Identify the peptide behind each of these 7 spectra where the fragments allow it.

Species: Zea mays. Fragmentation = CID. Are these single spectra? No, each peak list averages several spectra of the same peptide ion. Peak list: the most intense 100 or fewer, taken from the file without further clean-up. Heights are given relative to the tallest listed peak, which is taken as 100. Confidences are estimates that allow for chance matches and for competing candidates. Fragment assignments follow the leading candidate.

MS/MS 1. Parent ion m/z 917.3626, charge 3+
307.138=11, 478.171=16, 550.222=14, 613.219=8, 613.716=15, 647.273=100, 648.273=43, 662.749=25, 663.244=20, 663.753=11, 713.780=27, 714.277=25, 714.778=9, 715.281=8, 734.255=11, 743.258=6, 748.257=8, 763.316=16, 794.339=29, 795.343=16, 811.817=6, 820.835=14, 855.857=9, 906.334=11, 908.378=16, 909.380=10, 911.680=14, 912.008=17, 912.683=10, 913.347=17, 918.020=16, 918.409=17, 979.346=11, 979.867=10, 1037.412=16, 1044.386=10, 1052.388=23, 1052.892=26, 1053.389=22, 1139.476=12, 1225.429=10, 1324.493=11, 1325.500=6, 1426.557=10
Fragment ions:
307.138 → y(2)
550.222 → y(5)
647.273 → y(6)
794.339 → y(7)
908.378 → y(8)
1037.412 → y(9)
1426.557 → y(12)
713.780 → y(12)++
763.316 → y(13)++
855.857 → y(15)++
478.171 → b(4)
1225.429 → b(11)
1324.493 → b(12)
811.817 → y(14)-NH3++
748.257 → b(7)-H2O
911.680 → precursor-NH3+++
648.273 → y(6) isotope
714.277 → y(12)++ isotope
714.778 → y(12)++ 2nd isotope
715.281 → y(12)++ 3rd isotope
795.343 → y(7) isotope
909.380 → y(8) isotope
912.008 → precursor-NH3+++ isotope
1325.500 → b(12) isotope
Peptide call: GLC[Carbamidomethyl]M[Oxidation]SSNNC[Carbamidomethyl]ANVC[Carbamidomethyl]QTENFPGGEC[Carbamidomethyl]K
Conf.: probable
Modified residues: carbamidomethylation on C3, oxidation on M4, carbamidomethylation on C9, carbamidomethylation on C13 and carbamidomethylation on C23

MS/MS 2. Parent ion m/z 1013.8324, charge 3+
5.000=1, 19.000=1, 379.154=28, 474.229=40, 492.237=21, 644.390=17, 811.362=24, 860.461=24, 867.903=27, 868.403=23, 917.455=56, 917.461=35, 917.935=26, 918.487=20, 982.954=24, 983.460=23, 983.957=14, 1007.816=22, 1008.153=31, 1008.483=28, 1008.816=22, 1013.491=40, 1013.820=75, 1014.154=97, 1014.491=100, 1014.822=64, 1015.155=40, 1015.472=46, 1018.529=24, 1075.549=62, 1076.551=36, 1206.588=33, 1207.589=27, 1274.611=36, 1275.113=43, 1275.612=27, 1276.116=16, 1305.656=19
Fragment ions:
644.390 → y(6)
860.461 → y(8)
1018.529 → y(10)
1075.549 → y(11)
1206.588 → y(12)
1305.656 → y(13)
1274.611 → y(25)++
379.154 → b(4)
492.237 → b(5)
811.362 → b(16)++
867.903 → b(17)++
982.954 → b(19)++
474.229 → b(5)-H2O
1007.816 → precursor-H2O+++
1013.820 → precursor+++
868.403 → b(17)++ isotope
983.460 → b(19)++ isotope
983.957 → b(19)++ 2nd isotope
1008.153 → precursor-H2O+++ isotope
1008.483 → precursor-H2O+++ 2nd isotope
1008.816 → precursor-H2O+++ 3rd isotope
1014.154 → precursor+++ isotope
1014.491 → precursor+++ 2nd isotope
1014.822 → precursor+++ 3rd isotope
1076.551 → y(11) isotope
1207.589 → y(12) isotope
1275.113 → y(25)++ isotope
1275.612 → y(25)++ 2nd isotope
1276.116 → y(25)++ 3rd isotope
Peptide call: GGYTISDN[Deamidated]STGNKPDLIVMGTGSELEIAAK
Conf.: uncertain
Other possibilities: GGYTISDNSTGN[Deamidated]KPDIIVMGTGSELEIAAK (outside chance); GGYTISDN[Deamidated]STGNKPDIIVMGTGSELEIAAK (outside chance)

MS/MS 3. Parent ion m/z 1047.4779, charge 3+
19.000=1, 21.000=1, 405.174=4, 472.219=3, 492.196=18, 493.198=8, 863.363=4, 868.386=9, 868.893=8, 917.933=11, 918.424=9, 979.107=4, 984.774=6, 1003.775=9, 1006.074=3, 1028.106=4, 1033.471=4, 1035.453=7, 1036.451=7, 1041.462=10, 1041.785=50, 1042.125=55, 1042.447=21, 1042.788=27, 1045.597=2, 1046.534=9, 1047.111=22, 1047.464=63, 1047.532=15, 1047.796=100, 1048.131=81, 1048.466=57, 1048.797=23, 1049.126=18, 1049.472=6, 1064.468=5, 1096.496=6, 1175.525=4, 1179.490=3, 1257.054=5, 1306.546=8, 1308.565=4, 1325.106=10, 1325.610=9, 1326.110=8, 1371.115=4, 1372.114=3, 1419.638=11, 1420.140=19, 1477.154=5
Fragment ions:
405.174 → y(4)
492.196 → y(5)
863.363 → y(8)
1306.546 → y(13)
1371.115 → y(27)++
1179.490 → b(11)
868.386 → b(17)++
917.933 → b(18)++
1325.106 → b(26)++
1175.525 → y(11)-NH3
1041.462 → precursor-H2O+++
1041.785 → precursor-NH3+++
1047.464 → precursor+++
493.198 → y(5) isotope
868.893 → b(17)++ isotope
918.424 → b(18)++ isotope
1042.125 → precursor-NH3+++ isotope
1042.447 → precursor-NH3+++ 2nd isotope
1042.788 → precursor-NH3+++ 3rd isotope
1047.796 → precursor+++ isotope
1048.131 → precursor+++ 2nd isotope
1048.466 → precursor+++ 3rd isotope
1325.610 → b(26)++ isotope
1326.110 → b(26)++ 2nd isotope
Peptide call: GDNIAASYYHSVSPTTAVGGELSHSFSTNGN
Conf.: uncertain

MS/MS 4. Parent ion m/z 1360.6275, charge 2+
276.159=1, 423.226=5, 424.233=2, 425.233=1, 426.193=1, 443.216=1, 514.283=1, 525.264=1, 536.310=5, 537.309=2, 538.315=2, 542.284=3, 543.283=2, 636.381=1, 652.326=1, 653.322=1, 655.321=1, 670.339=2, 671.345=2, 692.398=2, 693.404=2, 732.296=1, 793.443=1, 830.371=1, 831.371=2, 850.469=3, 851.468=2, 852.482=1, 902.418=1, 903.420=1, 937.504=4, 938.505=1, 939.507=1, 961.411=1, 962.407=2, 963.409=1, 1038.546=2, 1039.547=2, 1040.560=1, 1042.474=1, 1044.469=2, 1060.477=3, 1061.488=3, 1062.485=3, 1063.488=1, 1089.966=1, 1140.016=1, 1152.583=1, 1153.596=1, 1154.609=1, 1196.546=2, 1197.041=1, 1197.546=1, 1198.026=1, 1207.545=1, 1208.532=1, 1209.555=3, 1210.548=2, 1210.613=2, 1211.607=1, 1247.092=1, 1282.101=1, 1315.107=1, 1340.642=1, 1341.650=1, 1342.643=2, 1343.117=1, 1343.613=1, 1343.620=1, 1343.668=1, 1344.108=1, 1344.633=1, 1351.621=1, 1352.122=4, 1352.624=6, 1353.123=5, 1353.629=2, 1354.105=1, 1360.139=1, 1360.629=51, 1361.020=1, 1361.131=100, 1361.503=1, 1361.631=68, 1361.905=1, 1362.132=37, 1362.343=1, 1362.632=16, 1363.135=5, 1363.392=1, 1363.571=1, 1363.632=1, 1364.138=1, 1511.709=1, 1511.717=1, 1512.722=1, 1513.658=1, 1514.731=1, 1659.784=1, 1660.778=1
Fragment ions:
276.159 → y(2)
423.226 → y(3)
536.310 → y(4)
692.398 → y(6)
793.443 → y(7)
850.469 → y(8)
937.504 → y(9)
1038.546 → y(10)
1153.596 → y(11)
1210.613 → y(12)
1341.650 → y(13)
1513.658 → y(15)
1660.778 → y(16)
1089.966 → y(20)++
1196.546 → y(22)++
443.216 → b(5)
542.284 → b(6)
670.339 → b(7)
830.371 → b(8)
961.411 → b(9)
1060.477 → b(10)
1207.545 → b(11)
426.193 → b(5)-NH3
525.264 → b(6)-NH3
652.326 → b(7)-H2O
653.322 → b(7)-NH3
1042.474 → b(10)-H2O
514.283 → a(6)
1351.621 → precursor-H2O++
1352.122 → precursor-NH3++
424.233 → y(3) isotope
425.233 → y(3) 2nd isotope
537.309 → y(4) isotope
543.283 → b(6) isotope
671.345 → b(7) isotope
851.468 → y(8) isotope
852.482 → y(8) 2nd isotope
938.505 → y(9) isotope
939.507 → y(9) 2nd isotope
1039.547 → y(10) isotope
1040.560 → y(10) 2nd isotope
1061.488 → b(10) isotope
1062.485 → b(10) 2nd isotope
1063.488 → b(10) 3rd isotope
1154.609 → y(11) isotope
1197.041 → y(22)++ isotope
1197.546 → y(22)++ 2nd isotope
1208.532 → b(11) isotope
1211.607 → y(12) isotope
1342.643 → y(13) isotope
1352.624 → precursor-NH3++ isotope
1353.123 → precursor-NH3++ 2nd isotope
1353.629 → precursor-NH3++ 3rd isotope
Peptide call: GTAVNVQC[Carbamidomethyl]MVFGN[Deamidated]MGN[Deamidated]TSGTGVLFTR
Conf.: secure
Modified residues: carbamidomethylation on C8, deamidation on N13 and deamidation on N16

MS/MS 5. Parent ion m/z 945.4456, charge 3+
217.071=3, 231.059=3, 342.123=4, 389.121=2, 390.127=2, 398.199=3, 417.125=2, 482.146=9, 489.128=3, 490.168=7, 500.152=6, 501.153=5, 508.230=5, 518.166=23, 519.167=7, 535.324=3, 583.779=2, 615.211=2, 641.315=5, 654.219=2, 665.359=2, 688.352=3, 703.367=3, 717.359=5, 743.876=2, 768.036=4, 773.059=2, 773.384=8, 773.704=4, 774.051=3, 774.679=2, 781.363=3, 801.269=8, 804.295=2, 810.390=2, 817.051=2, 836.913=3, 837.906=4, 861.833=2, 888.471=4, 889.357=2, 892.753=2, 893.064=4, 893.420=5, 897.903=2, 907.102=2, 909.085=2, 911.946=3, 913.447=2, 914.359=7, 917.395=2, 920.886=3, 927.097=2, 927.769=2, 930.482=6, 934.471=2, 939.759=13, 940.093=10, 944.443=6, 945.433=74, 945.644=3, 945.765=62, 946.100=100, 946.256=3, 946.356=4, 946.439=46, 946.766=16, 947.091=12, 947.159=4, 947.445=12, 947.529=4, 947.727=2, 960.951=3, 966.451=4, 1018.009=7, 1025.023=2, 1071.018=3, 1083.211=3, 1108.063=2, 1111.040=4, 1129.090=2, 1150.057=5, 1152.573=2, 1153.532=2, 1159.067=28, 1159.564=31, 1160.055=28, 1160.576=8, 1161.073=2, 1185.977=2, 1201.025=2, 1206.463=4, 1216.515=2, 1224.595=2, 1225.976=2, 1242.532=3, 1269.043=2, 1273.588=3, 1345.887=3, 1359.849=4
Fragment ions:
641.315 → y(5)
688.352 → y(12)++
781.363 → y(14)++
837.906 → y(15)++
960.951 → y(17)++
1159.067 → y(21)++
389.121 → b(4)
518.166 → b(5)
615.211 → b(6)
801.269 → b(8)
914.359 → b(9)
1273.588 → b(12)
1150.057 → y(21)-H2O++
500.152 → b(5)-H2O
654.219 → b(7)-H2O
490.168 → a(5)
939.759 → precursor-NH3+++
945.433 → precursor+++
342.123 → int DEP
519.167 → b(5) isotope
940.093 → precursor-NH3+++ isotope
945.765 → precursor+++ isotope
946.100 → precursor+++ 2nd isotope
946.439 → precursor+++ 3rd isotope
1159.564 → y(21)++ isotope
1160.055 → y(21)++ 2nd isotope
1160.576 → y(21)++ 3rd isotope
Peptide call: GTDDEPGEIVM[Oxidation]IEGPIHSSNVMLYSK
Conf.: probable
Modified residues: oxidation on M11

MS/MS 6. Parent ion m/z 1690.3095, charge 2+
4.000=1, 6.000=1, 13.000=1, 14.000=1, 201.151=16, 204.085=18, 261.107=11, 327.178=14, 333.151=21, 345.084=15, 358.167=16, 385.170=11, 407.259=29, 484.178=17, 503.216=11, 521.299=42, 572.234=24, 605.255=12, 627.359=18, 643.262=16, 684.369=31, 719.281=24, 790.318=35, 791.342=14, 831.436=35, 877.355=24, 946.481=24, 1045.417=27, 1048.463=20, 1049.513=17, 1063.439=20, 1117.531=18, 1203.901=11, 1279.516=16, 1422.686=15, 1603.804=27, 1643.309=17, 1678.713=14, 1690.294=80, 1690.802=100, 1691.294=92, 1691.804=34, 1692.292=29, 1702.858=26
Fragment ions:
407.259 → y(3)
521.299 → y(4)
684.369 → y(5)
831.436 → y(6)
1603.804 → y(14)
1702.858 → y(15)
333.151 → b(3)
719.281 → b(7)
790.318 → b(8)
877.355 → b(9)
1063.439 → b(10)
1279.516 → b(12)
1422.686 → y(26)-NH3++
572.234 → b(6)-H2O
1045.417 → b(10)-H2O
1690.294 → precursor++
1690.802 → precursor++ isotope
1691.294 → precursor++ 2nd isotope
1691.804 → precursor++ 3rd isotope
Peptide call: GQFADAEASWSELEGVVLASSNSVNFYNFLK
Conf.: probable
Modified residues: none

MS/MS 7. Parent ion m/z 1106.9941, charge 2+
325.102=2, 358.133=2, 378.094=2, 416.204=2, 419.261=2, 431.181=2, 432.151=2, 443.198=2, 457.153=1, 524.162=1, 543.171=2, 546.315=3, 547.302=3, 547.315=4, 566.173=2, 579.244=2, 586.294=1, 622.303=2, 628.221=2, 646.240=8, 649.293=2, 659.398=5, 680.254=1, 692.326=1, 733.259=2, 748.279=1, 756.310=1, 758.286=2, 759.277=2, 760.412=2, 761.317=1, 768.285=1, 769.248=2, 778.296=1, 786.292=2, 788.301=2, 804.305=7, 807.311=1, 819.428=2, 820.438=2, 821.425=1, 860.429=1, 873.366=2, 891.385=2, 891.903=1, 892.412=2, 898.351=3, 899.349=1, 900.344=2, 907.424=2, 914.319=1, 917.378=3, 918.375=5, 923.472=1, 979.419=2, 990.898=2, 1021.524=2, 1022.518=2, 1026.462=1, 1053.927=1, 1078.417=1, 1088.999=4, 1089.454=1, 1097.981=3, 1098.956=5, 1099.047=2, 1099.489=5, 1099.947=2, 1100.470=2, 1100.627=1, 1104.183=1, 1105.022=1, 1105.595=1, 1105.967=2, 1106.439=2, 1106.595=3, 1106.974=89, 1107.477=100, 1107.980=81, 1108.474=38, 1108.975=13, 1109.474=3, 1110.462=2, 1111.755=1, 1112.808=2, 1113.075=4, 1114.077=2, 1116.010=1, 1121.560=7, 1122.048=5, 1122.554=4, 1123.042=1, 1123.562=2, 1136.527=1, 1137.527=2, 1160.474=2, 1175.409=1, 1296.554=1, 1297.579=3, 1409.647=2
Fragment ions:
546.315 → y(5)
659.398 → y(6)
819.428 → y(7)
1021.524 → y(9)
1136.527 → y(10)
1296.554 → y(11)
1409.647 → y(12)
891.903 → y(17)++
646.240 → b(8)
733.259 → b(9)
804.305 → b(10)
917.378 → b(11)
628.221 → b(8)-H2O
786.292 → b(10)-H2O
900.344 → b(11)-NH3
1175.409 → b(13)-NH3
1097.981 → precursor-H2O++
1106.974 → precursor++
358.133 → int DGNA
892.412 → y(17)++ isotope
1022.518 → y(9) isotope
1107.477 → precursor++ isotope
1107.980 → precursor++ 2nd isotope
1108.474 → precursor++ 3rd isotope
Peptide call: GSDGNAGSSALC[Carbamidomethyl]DTTC[Carbamidomethyl]LQALSK
Conf.: probable
Modified residues: carbamidomethylation on C12 and carbamidomethylation on C16